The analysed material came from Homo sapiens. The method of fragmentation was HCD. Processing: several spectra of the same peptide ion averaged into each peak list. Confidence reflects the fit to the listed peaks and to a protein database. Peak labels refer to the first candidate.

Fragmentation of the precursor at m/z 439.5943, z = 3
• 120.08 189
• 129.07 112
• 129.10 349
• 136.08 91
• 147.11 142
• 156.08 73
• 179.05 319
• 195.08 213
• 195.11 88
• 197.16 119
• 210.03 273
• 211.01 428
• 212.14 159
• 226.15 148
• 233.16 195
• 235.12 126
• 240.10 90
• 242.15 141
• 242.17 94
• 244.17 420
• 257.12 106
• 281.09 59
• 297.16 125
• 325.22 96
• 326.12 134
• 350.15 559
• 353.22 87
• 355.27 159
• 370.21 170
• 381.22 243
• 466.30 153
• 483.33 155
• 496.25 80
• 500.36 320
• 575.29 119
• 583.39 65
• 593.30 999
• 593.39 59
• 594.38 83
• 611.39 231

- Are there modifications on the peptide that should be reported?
  The answer is no.

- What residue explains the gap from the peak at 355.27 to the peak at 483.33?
  The step is 128.06; glutamine (Q) has residue mass 128.06 and matches it.

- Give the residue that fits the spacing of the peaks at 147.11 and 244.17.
  A difference of 97.06 is observed; it matches proline (P), residue mass 97.05.

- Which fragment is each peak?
  * 147.11 = y1+
* 244.17 = y2+
* 381.22 = y3+
* 496.25 = y4+
* 593.30 = y5+
* 297.16 = y5++
* 355.27 = b3+
* 483.33 = b4+
* 242.17 = b4++
* 611.39 = b5+
* 129.10 = y1-H2O+
* 226.15 = y2-H2O+
* 575.29 = y5-H2O+
* 466.30 = b4-NH3+
* 233.16 = b4-H2O++
* 583.39 = a5+
* 235.12 = int(HP)
* 242.15 = int(LQ)
* 257.12 = int(QQ)
* 350.15 = int(PDH)
* 370.21 = int(LQQ)

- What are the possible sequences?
  - KILQQIPDHPK (0.99)

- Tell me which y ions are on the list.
  y1, y2, y3, y4 and y5.

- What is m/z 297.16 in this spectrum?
  The peak at m/z 297.16 is y5++: the last 5 residues (PDHPK), charge 2+.

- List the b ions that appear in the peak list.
  b3, b4 and b5.